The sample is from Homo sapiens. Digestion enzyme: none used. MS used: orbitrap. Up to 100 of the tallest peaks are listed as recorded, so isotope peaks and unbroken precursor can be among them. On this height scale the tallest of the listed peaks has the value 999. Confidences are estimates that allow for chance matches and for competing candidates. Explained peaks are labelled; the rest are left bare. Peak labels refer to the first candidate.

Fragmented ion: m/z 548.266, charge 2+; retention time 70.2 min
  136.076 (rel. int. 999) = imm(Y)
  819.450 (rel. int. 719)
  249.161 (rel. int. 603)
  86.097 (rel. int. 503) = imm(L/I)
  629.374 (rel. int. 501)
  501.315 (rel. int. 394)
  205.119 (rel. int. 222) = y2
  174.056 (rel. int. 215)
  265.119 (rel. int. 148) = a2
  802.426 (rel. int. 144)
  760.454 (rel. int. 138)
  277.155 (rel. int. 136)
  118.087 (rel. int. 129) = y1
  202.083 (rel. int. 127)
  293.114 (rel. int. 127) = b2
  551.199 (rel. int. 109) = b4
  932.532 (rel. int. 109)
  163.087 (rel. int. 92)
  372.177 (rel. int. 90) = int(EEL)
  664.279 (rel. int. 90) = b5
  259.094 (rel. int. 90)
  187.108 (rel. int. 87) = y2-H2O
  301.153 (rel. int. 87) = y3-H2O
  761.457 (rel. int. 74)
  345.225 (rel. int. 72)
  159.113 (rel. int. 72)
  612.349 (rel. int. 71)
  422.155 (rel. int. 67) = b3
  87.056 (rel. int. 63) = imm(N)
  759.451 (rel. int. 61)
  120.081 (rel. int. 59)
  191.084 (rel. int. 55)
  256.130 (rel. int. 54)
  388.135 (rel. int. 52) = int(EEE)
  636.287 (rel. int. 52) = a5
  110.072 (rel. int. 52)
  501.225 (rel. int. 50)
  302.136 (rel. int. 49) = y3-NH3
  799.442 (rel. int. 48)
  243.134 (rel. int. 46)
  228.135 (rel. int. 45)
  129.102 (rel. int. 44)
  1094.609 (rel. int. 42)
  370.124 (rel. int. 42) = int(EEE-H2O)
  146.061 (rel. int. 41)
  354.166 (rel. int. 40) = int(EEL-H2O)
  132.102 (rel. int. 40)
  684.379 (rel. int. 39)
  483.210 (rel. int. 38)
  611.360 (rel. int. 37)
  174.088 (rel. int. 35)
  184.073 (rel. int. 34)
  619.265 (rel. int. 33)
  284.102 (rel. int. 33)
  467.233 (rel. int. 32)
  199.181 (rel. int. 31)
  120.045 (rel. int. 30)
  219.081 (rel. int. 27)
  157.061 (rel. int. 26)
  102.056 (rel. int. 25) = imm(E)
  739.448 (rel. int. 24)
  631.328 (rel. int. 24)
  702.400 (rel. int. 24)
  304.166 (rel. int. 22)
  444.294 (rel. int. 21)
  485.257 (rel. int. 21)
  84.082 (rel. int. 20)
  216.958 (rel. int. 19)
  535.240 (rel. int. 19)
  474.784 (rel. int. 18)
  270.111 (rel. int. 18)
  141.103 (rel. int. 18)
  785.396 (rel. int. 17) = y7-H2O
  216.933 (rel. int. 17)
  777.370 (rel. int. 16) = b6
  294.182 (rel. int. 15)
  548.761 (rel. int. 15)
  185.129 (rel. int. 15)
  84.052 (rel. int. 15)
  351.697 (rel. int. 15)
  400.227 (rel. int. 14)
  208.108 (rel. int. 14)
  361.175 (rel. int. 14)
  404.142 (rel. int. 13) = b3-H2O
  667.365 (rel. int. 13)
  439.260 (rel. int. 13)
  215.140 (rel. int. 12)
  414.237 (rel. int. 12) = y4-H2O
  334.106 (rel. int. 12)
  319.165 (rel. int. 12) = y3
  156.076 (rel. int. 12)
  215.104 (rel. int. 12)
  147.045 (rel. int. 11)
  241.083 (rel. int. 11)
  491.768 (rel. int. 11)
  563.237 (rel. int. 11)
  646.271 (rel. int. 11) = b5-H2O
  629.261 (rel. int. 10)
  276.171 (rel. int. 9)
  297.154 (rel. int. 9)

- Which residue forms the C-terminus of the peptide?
  V (valine).

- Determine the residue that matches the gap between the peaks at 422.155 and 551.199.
  Observed difference: 129.044. Matching residue: glutamate (E). Residue mass: 129.043.

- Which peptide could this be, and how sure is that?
  YEEELINSV
Estimated probability: 0.99
Not ruled out: none

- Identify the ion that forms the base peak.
  m/z 136.076 is due to imm(Y), that is, the immonium ion of tyrosine.

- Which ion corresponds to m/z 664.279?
  Peak at m/z 664.279, assigned b5: the first 5 residues (YEEEL), charge 1+.

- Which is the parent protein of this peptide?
  Tuberin (TSC2, P49815), residues 480 to 488.

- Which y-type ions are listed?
  y1, y2 and y3.